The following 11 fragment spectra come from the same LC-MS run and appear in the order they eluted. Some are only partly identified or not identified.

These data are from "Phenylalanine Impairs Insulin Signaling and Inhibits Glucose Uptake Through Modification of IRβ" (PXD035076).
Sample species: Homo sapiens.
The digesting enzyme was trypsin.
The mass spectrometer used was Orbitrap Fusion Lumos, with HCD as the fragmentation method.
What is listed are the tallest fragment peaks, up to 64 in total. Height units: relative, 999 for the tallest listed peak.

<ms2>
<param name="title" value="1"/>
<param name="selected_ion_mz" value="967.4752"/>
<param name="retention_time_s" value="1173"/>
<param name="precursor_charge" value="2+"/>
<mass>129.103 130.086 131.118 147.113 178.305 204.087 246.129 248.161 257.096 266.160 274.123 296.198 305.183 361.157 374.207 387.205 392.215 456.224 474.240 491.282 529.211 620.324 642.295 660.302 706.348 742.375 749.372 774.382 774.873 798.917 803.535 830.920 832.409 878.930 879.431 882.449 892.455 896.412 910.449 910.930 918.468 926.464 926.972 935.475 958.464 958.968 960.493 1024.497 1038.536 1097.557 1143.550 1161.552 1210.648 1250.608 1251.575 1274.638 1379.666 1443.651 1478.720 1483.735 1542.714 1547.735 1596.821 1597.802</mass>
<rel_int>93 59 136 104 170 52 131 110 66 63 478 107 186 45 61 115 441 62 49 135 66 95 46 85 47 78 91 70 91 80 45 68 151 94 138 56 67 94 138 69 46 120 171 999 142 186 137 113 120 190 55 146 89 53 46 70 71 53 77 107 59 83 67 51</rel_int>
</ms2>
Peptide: LC(+57.02)LSE(+57.02)IHKM(+15.99)EEVSGTK, probability 0.90
Theoretical neutral mass: 1932.9285 Da; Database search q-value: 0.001
Assigned peaks:
y1 147.113
y2 248.161
y3 305.183
y4 392.215
y5 491.282
y6 620.324
y7 749.372
y8 896.412
y9 1024.497
y10 1161.552
y11 1274.638
y13 1547.735
y13^2 774.382
y14^2 830.920
y15^2 910.930
b2 274.123
b3 387.205
b4 474.240
b5 660.302
b7 910.449
b8 1038.536
b11 1443.651
b12 1542.714
y1-18 129.103
y1-17 130.086
y4-18 374.207
y8-64 832.409
y9-64 960.493
y10-64 1097.557
y10-18 1143.550
y11-64 1210.648
y13-64 1483.735
y13-64^2 742.375
y14-64 1596.821
y14-64^2 798.917
y15-64^2 878.930
b4-18 456.224
b5-18 642.295
b11-64 1379.666
a2 246.129
a7 882.449
p-64^2 935.475
p-18^2 958.464
p-17^2 958.968
int. HK 266.160
int. C(+57.02)LS 361.157
y15-64^2+i 879.431

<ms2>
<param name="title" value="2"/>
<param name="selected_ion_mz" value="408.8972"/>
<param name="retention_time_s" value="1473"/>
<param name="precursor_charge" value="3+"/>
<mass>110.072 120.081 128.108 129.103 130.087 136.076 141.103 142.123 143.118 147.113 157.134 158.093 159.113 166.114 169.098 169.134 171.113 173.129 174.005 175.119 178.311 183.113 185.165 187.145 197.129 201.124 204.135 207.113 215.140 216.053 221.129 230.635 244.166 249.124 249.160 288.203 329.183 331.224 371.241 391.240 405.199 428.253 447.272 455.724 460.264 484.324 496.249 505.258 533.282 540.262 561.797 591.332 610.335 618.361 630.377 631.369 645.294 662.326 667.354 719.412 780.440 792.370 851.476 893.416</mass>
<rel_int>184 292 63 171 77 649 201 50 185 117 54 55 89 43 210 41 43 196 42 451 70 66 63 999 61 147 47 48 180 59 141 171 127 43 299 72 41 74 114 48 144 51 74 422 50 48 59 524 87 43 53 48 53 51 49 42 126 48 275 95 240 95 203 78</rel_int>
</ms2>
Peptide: YLPALGYSK(+57.02)R, probability 0.75
Assigned peaks:
y1 175.119
y3 447.272
y4 610.335
y5 667.354
y6 780.440
y7 851.476
y1-17 158.093
a2 249.160
imm(Y) 136.076

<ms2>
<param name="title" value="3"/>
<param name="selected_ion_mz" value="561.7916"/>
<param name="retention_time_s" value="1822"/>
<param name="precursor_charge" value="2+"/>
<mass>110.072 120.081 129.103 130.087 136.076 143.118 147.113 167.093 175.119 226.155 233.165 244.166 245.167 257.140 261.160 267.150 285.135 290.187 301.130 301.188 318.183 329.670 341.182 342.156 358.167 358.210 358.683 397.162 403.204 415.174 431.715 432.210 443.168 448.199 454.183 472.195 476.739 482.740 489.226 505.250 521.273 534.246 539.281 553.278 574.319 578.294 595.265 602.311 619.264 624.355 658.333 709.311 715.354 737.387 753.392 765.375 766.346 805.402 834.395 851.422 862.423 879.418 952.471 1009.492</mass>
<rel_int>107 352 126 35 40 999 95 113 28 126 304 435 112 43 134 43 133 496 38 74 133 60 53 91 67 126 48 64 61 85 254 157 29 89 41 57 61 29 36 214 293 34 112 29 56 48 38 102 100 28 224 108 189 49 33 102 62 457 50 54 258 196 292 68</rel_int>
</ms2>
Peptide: (+57.02)-LFFHYNPK, probability 0.50; LFFH(+57.02)YNPK, probability 0.10
Too few site-determining ions to place the modification firmly.
Assigned peaks under the best match:
y1 147.113
y2 244.166
y3 358.210
y4 521.273
y5 658.333
y5^2 329.670
y6 805.402
y6^2 403.204
y7 952.471
y7^2 476.739
b2 318.183
b4 602.311
b5 765.375
b6 879.418
y1-18 129.103
y1-17 130.087
y2-18 226.155
y3-17 341.182
a1 143.118
a2 290.187
a4 574.319
a6 851.422
p-17^2 553.278
int. FH-28 257.140
int. FH 285.135
int. HY 301.130
int. HYN 415.174
int. FHY 448.199
int. FFHY 595.265
imm(H) 110.072
imm(F) 120.081
imm(Y) 136.076
y2+i 245.167

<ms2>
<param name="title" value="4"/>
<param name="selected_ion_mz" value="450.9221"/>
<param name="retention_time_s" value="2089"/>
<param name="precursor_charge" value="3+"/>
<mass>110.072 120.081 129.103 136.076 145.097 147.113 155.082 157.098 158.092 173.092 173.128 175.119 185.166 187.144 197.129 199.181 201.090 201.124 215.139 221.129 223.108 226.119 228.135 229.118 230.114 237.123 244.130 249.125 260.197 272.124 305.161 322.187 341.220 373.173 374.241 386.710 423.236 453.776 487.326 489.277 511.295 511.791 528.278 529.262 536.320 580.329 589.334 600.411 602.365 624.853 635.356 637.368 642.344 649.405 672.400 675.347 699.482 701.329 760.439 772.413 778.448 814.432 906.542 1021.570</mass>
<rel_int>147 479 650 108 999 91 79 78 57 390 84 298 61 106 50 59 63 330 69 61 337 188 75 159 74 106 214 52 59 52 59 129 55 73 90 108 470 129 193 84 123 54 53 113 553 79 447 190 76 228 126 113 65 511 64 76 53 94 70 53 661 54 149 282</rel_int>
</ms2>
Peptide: QTIAAISELTFR with an M+1 precursor, probability 0.75
Assigned peaks:
y1 175.119
y2 322.187
y3 423.236
y4 536.320
b2 230.114
b8 814.432
y1-17 158.092
y2-17 305.161
imm(F) 120.081

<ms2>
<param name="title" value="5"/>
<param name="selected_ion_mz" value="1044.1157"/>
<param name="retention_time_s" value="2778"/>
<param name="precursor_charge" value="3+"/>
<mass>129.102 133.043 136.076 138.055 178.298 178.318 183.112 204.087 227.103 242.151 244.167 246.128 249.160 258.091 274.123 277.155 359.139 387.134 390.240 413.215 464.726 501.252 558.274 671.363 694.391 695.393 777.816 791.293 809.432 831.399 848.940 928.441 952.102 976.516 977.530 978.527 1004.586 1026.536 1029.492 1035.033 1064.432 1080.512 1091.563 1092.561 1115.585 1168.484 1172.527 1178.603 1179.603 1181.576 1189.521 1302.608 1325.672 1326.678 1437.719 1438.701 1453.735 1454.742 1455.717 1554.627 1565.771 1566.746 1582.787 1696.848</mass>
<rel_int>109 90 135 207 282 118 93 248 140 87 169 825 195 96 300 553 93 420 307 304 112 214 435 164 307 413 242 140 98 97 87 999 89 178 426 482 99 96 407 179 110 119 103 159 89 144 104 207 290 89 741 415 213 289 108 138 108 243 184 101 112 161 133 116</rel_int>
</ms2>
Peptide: C(+57.02)IPEC(+57.02)PSGYTM(+15.99)NSSNLLC(+57.02)TPC(+57.02)LGPC(+57.02)PK with an M+1 precursor, probability 0.75; C(+57.02)IPEC(+57.02)PSGYTM(+15.99)N(+0.98)SSNLLC(+57.02)TPC(+57.02)LGPC(+57.02)PK, probability 0.10; C(+57.02)IPEC(+57.02)PSGYTM(+15.99)NSSN(+0.98)LLC(+57.02)TPC(+57.02)LGPC(+57.02)PK, probability 0.05
A deamidated peptide is hard to tell from a heavier isotope of the unmodified one.
Assigned peaks under the best match:
y2 244.167
y4 501.252
y5 558.274
y6 671.363
y7 831.399
y8 928.441
y8^2 464.726
y9 1029.492
y10 1189.521
y11 1302.608
b2 274.123
b9 1064.432
y1-18 129.102
a1 133.043
a2 246.128
int. C(+57.02)TP 359.139
int. PEC(+57.02) 387.134
imm(Y) 136.076

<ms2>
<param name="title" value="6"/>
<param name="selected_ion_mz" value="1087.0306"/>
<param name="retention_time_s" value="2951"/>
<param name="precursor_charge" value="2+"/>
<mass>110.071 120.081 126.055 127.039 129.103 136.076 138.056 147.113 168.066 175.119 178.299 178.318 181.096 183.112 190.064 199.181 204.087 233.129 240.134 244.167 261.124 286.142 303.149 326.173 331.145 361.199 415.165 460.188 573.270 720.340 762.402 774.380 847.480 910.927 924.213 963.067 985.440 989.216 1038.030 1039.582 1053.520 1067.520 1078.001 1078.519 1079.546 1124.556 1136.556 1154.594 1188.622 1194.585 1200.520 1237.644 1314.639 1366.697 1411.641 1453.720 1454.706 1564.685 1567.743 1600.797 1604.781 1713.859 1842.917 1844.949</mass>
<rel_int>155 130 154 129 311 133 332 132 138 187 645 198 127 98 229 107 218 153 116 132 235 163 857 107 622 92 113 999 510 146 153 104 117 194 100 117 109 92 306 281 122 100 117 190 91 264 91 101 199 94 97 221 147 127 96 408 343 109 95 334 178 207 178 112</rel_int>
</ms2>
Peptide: (+57.02)-C(+57.02)LELFSELAEDKENYKK, probability 0.75
Assigned peaks:
y1 147.113
y8 1053.520
y9 1124.556
y10 1237.644
y11 1366.697
y12 1453.720
y13 1600.797
y14 1713.859
y15 1842.917
b2 331.145
b3 460.188
b4 573.270
b5 720.340
y1-18 129.103
a1 190.064
a2 303.149
p-17^2 1078.519
imm(F) 120.081
imm(Y) 136.076

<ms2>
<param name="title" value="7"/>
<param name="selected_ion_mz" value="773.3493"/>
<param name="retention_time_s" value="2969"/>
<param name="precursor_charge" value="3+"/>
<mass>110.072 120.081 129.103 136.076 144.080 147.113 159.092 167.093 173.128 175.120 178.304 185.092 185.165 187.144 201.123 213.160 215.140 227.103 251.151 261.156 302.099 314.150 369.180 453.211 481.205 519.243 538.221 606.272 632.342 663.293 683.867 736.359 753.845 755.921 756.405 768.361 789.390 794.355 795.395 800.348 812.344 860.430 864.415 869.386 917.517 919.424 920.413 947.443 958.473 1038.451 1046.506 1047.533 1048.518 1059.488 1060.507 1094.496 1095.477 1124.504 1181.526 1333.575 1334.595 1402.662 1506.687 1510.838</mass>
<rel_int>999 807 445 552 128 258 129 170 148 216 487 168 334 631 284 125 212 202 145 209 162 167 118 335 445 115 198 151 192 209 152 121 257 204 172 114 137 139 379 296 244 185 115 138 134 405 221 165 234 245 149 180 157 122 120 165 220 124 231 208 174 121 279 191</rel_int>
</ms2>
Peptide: DDLHPSFPEVSFFH(+57.02)SEENK, probability 0.70
Assigned peaks:
y1 147.113
y2 261.156
y4 519.243
y5 606.272
y6 800.348
y8 1094.496
y9 1181.526
y12 1506.687
y12^2 753.845
y15^2 919.424
b4 481.205
b9 1038.451
y1-18 129.103
b7-18 794.355
a4 453.211
imm(H) 110.072
imm(F) 120.081

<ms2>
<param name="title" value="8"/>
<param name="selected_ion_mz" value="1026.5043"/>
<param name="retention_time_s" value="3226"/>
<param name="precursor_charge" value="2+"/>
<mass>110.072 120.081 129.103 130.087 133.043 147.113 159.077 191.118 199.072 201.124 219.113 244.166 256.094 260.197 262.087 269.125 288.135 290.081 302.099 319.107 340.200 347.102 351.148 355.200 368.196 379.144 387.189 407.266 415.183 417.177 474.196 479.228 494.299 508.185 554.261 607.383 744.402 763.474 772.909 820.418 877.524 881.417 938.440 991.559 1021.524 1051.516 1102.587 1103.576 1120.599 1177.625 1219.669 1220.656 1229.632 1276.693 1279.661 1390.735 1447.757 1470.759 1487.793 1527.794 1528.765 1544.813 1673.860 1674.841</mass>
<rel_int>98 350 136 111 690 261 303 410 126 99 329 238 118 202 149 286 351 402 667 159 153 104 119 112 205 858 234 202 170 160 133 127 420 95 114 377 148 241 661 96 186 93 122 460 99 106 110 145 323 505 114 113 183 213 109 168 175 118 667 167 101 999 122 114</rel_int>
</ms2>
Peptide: AFC(+57.02)EPGNVE(+57.02)NNGVLSFIK, probability 0.45
Assigned peaks:
y1 147.113
y2 260.197
y3 407.266
y4 494.299
y5 607.383
y7 763.474
y8 877.524
y9 991.559
y10 1177.625
y11 1276.693
y12 1390.735
y13 1447.757
y14 1544.813
y14^2 772.909
y15 1673.860
b2 219.113
b3 379.144
b4 508.185
y1-18 129.103
y1-17 130.087
y14-17 1527.794
a2 191.118
a3 351.148
int. LS 201.124
int. C(+57.02)E-28 262.087
int. PGN 269.125
int. C(+57.02)E 290.081
int. PGNV 368.196
int. PGNVE(+57.02) 554.261
imm(F) 120.081
imm(C(cam)) 133.043

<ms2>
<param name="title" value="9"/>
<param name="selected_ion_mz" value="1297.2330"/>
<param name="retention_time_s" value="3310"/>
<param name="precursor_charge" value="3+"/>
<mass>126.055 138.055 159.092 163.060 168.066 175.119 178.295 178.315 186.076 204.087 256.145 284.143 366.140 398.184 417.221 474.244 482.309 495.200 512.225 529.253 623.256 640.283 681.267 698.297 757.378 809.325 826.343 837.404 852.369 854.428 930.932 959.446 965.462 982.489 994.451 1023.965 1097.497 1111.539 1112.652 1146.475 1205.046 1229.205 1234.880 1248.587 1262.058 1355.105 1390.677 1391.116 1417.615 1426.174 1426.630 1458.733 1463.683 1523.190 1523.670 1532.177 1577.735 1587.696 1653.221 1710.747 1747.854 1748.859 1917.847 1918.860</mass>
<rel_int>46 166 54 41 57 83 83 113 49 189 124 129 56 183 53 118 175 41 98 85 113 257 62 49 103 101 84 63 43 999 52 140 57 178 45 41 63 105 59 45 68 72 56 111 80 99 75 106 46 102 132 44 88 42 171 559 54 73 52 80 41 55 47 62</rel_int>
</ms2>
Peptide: DAPWNNQPDAAWNSQFEGPWNSQHEQPPWGGGQR with an M+1 precursor, probability 0.45; DAPWNNQPDAAWN(+0.98)SQFEGPWNSQHEQPPWGGGQR, probability 0.10; DAPWNNQ(+0.98)PDAAWNSQFEGPWNSQHEQPPWGGGQR, probability 0.05; DAPWN(+0.98)NQPDAAWNSQFEGPWNSQHEQPPWGGGQR, probability 0.05
Assigned peaks under the best match:
y1 175.119
y4 417.221
y5 474.244
y7 757.378
y8 854.428
y9 982.489
y10 1111.539
y11 1248.587
y13 1463.683
y14 1577.735
y16^2 930.932
y17^2 959.446
y18^2 1023.965
y19^2 1097.497
y21^2 1205.046
y22^2 1262.058
y23^2 1355.105
y27^2 1532.177
y29^2 1653.221
y32^3 1234.880
b6 698.297
b7 826.343
y8-17 837.404
y9-17 965.462
y25-17^2 1417.615
y27-18^2 1523.190
y27-17^2 1523.670
y28-17^2 1587.696
b6-17 681.267
b7-17 809.325
int. PWN 398.184
int. PWNN 512.225
int. PWNNQ 640.283
imm(W) 159.092

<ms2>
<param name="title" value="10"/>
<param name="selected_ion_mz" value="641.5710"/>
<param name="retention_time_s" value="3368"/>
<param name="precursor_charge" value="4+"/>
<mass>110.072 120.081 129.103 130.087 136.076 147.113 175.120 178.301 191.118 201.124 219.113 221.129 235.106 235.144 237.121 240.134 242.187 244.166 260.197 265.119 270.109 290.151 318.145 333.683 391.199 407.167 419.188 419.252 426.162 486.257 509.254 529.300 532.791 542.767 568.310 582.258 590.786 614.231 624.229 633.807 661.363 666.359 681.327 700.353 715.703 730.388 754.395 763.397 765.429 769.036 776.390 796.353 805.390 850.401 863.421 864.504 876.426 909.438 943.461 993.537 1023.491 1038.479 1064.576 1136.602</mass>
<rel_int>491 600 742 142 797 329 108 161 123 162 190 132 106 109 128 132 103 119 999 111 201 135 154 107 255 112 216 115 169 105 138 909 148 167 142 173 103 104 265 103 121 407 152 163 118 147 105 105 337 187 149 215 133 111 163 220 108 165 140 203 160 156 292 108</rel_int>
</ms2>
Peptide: TYT(-18.01)AYVDLEKDFAAEVVHPGDLK, probability 0.60; TYTAYVD(-18.01)LEKDFAAEVVHPGDLK, probability 0.15
Too few site-determining ions to place the modification firmly.
Assigned peaks under the best match:
y1 147.113
y2 260.197
y5 529.300
y6 666.359
y6^2 333.683
y7 765.429
y8 864.504
y9 993.537
y10 1064.576
y10^2 532.791
y11^2 568.310
y19^3 715.703
b2 265.119
b5 582.258
b6 681.327
b7 796.353
b8 909.438
b9 1038.479
b15^2 850.401
y1-18 129.103
y1-17 130.087
y2-18 242.187
y14-18^2 754.395
a2 237.121
int. FA-28 191.118
int. FA 219.113
int. AY 235.106
int. PGD 270.109
int. FAA 290.151
int. YT(-18.01)A 318.145
int. KDF 391.199
int. HPGD 407.167
int. DLEK 486.257
imm(H) 110.072
imm(F) 120.081
imm(Y) 136.076

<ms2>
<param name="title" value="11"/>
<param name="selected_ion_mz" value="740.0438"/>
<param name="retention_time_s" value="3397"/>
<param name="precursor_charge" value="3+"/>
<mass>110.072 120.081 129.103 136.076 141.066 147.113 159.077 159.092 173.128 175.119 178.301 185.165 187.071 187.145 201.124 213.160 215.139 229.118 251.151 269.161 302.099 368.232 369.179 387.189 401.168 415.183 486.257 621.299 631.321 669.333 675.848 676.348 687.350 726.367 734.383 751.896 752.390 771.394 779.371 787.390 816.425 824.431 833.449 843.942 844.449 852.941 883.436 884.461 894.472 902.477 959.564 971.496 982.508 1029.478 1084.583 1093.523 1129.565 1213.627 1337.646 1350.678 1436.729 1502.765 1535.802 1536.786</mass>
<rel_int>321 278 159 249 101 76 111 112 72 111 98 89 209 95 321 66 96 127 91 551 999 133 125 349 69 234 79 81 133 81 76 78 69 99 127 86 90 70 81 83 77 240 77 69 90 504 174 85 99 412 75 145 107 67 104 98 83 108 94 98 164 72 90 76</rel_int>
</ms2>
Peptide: ADDIVGPVTHEIFENNVVHL, probability 0.99
Theoretical neutral mass: 2217.1066 Da; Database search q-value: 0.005; Specificity: one end was not made by the enzyme
Assigned peaks:
y2 269.161
y3 368.232
y7 824.431
y8 971.496
y8^2 486.257
y9 1084.583
y10 1213.627
y11 1350.678
y11^2 675.848
y12^2 726.367
y15^2 852.941
y16^2 902.477
b2 187.071
b3 302.099
b4 415.183
y2-18 251.151
y15-18^2 843.942
a2 159.077
a4 387.189
int. VT-28 173.128
int. IV-28 185.165
int. VT 201.124
int. IV 213.160
int. DI 229.118
imm(H) 110.072
imm(F) 120.081
y11^2+i 676.348
y15-18^2+i 844.449